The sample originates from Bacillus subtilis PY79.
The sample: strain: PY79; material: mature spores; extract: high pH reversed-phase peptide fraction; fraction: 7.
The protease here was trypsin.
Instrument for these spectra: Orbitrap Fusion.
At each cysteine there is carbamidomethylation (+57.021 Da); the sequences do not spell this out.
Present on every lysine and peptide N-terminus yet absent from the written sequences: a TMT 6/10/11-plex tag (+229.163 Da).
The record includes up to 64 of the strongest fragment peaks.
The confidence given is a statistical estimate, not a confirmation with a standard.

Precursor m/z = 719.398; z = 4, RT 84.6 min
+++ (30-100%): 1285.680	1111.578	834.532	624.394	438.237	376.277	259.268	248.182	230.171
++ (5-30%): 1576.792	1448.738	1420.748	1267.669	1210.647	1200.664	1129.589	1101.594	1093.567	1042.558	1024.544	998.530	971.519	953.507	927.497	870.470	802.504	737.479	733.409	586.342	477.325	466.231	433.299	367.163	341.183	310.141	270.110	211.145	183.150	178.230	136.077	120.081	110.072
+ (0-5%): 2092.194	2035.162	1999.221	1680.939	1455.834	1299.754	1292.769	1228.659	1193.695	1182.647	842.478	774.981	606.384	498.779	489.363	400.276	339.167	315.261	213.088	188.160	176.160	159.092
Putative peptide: GLADFHTASVGYQPPNGVPIFTK
Assignment confidence: strong, 90%
Modified residues: only the fixed ones
Molecular formula: C128[13C]8H206N30[15N]2O36
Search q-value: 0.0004
From protein: Spore coat protein I (cotI, O34656)
Location: 143-165
Organism: Bacillus subtilis
Order not shown by the fragments: G1-L2, A3-D4, P14-V18
Labelled peaks: 376.28 y1+, 477.33 y2+, 624.39 y3+, 737.48 y4+, 834.53 y5+, 400.28 b2+, 586.34 b4+, 733.41 b5+, 870.47 b6+, 971.52 b7+, 1042.56 b8+, 1129.59 b9+, 1228.66 b10+, 1285.68 b11+, 1448.74 b12+, 1576.79 b13+, 606.38 y3-H2O+, 953.51 b7-H2O+, 1024.54 b8-H2O+, 1111.58 b9-H2O+, 1210.65 b10-H2O+, 1267.67 b11-H2O+, 842.48 a6+, 1101.59 a9+, 1200.66 a10+, 1420.75 a12+, 183.15 int(PI-CO), 211.15 int(PI), 110.07 imm. H, 120.08 imm. F, 136.08 imm. Y, 230.17 tag ion